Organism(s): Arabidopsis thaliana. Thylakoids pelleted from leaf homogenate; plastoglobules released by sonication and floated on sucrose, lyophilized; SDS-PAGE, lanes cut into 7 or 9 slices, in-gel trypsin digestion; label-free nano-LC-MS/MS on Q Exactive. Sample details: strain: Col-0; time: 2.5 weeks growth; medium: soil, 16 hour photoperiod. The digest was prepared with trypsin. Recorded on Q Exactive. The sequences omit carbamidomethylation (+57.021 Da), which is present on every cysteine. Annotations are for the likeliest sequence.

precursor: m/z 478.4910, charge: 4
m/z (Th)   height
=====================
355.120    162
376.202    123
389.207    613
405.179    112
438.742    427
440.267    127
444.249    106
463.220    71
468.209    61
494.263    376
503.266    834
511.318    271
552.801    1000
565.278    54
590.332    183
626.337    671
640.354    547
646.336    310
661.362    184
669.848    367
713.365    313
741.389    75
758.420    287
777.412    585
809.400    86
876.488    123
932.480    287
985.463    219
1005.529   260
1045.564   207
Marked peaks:
y(3) +HKR: 440.267
y(4) +A: 511.318
y(5) +E: 640.354
y(6) +H: 777.412
y(6)^2: 389.207
y(7) +V: 876.488
y(7)^2: 438.742
y(8) +E: 1005.529
y(8)^2: 503.266
y(9)^2 +V: 552.801
y(10)^2 +F: 626.337
y(11)^2 +S: 669.848
y(12)^2 +S: 713.365
y(8)-H2O^2: 494.263
b(3)-H2O: 355.120
b(4)-H2O: 468.209
int. SFVE: 463.220
Potential peptides:
1. ENELSSFVEVHEAHKR, secure, 99%
Mods: none | Chemical formula: C82H127N25O28 | Mass error: +3.5 ppm | Explained intensity: 75% | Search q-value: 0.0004 | Stretches of unproven order: E1-L4, H14-R16